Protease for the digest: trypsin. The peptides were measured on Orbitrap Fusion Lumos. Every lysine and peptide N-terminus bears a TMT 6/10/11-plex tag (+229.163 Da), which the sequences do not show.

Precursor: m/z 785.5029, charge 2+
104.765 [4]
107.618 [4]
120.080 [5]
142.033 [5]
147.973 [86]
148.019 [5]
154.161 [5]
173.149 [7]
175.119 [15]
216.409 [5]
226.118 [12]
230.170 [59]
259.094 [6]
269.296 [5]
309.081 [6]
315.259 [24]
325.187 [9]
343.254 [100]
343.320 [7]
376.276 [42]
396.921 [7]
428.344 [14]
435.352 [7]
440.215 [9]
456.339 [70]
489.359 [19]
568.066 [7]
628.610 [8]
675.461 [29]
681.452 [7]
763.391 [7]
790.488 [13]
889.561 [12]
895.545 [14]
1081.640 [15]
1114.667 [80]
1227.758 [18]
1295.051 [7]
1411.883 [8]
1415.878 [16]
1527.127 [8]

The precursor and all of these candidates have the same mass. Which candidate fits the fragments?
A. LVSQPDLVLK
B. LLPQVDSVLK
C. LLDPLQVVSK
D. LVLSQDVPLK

Best fit: B

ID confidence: 0.99
Fragment assignments: 343.254 -> b1; 1114.667 -> y8; 456.339 -> b2; 230.170 -> cleaved tag; 376.276 -> y1; 675.461 -> y4; 315.259 -> a1; 489.359 -> y2; 1227.758 -> y9; 1081.640 -> b8; 428.344 -> a2; 895.545 -> b6; 790.488 -> y5; 889.561 -> y6; 226.118 -> int PQ; 325.187 -> int PQV; 440.215 -> int PQVD; 681.452 -> b4